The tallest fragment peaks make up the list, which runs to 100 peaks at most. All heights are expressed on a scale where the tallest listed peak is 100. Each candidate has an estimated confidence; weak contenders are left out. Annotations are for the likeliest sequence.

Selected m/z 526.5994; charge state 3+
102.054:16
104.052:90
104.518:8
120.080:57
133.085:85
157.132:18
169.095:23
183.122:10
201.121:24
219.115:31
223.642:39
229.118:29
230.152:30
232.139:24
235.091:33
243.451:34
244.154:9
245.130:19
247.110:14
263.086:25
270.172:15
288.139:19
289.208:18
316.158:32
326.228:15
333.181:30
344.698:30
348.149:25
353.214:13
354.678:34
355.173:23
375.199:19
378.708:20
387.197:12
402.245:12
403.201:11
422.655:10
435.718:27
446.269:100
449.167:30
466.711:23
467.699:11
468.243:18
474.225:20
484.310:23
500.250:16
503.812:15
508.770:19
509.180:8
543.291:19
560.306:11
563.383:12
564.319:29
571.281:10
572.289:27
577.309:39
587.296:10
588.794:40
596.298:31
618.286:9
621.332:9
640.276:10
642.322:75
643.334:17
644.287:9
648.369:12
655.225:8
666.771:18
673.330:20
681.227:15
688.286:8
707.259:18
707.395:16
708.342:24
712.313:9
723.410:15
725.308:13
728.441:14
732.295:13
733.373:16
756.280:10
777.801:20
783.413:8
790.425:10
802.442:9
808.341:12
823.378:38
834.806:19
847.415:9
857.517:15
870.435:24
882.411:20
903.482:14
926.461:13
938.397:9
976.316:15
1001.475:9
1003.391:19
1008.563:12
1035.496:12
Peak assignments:
| m/z | ion |
|---|---|
| 232.139 | y(2) |
| 333.181 | y(3) |
| 446.269 | y(4) |
| 223.642 | y(4)^2 |
| 577.309 | y(5) |
| 708.342 | y(6) |
| 354.678 | y(6)^2 |
| 823.378 | y(7) |
| 247.110 | b(2) |
| 403.201 | b(4) |
| 500.250 | b(5) |
| 571.281 | b(6) |
| 642.322 | b(7) |
| 870.435 | b(9) |
| 1001.475 | b(10) |
| 316.158 | y(3)-NH3 |
| 219.115 | a(2) |
| 543.291 | a(6) |
| 353.214 | int. VGVP |
| 468.243 | int. PAALD |
| 104.052 | imm(M) |
Best match: M(ox)VGVPAALDMMLTGR
ID confidence: 99%
Other possibilities: -
Modified residues: oxidation on M1 | Formula: C66H116N18O20S3 | Intensity explained: 32% | Bonds covered: 11 of 14 | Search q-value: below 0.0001 | Neutral mass: 1576.776 Da | Residues whose order the peaks leave open: M1-V2, G3-V4, G14-R15

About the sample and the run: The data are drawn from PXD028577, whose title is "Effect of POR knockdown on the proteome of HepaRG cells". Organism of origin: Homo sapiens. Digestion was done with trypsin. Spectrometer: 6550 iFunnel Q-TOF LC/MS.